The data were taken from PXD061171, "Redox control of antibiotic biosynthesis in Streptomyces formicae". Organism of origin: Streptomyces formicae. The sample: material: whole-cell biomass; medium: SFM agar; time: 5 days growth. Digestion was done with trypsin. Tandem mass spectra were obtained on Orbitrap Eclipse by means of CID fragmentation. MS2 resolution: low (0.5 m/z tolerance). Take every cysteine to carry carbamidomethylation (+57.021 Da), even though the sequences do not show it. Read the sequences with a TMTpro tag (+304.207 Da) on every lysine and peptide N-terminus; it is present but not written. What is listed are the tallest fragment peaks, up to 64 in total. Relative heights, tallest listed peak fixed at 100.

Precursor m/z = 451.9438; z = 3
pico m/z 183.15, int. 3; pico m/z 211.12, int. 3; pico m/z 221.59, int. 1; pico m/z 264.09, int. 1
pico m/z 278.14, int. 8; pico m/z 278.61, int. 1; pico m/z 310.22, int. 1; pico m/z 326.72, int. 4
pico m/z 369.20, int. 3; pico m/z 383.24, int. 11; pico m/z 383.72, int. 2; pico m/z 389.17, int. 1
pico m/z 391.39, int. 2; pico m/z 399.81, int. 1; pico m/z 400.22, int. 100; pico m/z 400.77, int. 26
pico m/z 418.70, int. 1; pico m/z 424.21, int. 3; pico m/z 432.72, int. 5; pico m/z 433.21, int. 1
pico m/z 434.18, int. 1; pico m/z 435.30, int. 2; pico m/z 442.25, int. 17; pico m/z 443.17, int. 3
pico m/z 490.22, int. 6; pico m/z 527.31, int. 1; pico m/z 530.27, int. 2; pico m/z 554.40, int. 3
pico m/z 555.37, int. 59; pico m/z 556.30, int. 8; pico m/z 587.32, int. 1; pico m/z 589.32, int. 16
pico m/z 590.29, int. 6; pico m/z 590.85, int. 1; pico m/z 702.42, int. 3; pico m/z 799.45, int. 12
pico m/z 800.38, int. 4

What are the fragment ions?
490.22 y4 | 589.32 y5 +V | 702.42 y6 +I | 799.45 y7 +P | 400.22 y7^2+ | 442.25 b1 +H | 555.37 b2 +I | 278.14 b2^2+ | 326.72 b3^2+ +P | 383.24 b4^2+ +I | 432.72 b5^2+ +V | 391.39 y7-H2O^2+ | 443.17 b1 iso1 | 556.30 b2 iso1 | 800.38 y7 iso1

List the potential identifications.
#1 HIPIVTVDR (0.99)

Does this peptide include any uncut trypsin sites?
No missed sites.